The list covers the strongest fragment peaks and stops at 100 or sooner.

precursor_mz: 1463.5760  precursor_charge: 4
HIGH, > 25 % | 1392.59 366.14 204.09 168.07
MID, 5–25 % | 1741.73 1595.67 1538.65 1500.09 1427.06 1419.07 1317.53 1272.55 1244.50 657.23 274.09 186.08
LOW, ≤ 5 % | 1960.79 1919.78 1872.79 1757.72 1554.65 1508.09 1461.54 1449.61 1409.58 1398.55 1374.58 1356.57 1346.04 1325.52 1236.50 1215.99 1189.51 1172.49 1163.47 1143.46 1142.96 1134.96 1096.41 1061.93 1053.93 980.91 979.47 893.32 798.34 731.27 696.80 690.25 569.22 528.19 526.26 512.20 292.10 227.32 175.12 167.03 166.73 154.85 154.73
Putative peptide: no peptide assigned

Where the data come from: Enzyme: trypsin. The experiment used HCD for fragmentation.